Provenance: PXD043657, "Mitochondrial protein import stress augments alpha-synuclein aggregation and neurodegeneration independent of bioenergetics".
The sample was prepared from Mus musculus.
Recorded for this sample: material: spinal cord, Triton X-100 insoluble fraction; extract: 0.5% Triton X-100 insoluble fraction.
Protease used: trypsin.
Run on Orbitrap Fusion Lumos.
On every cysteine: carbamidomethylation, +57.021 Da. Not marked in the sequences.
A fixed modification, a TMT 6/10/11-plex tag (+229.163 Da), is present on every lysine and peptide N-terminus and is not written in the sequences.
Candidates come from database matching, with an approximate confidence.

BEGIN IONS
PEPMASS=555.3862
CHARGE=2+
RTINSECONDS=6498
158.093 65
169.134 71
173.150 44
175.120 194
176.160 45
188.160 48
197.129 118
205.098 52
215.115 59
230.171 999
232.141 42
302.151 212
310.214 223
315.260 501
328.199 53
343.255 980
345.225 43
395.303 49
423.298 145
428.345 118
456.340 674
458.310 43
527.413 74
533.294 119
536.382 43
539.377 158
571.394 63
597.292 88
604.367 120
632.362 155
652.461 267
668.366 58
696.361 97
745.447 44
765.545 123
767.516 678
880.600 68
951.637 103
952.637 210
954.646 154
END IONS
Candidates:
#1 LPVLLLGR [99%]
Formula: C50[13C]4H97N12[15N]O11
Cleavages seen: 6 of 7
Order not fixed by the main ion series: P2-V3
Peak annotations: 230.17 [intact tag], 343.26 [b1], 767.52 [y7], 315.26 [a1], 652.46 [b4], 310.21 [internal-PVL], 175.12 [y1], 539.38 [b3], 423.30 [internal-PVLL], 765.55 [b5], 197.13 [internal-PV], 169.13 [internal-PV-CO], 158.09 [y1-NH3], 571.39 [y5], 215.12 [y2-NH3], 328.20 [y3-NH3], 458.31 [y4], 345.23 [y3], 536.38 [internal-PVLLL], 232.14 [y2]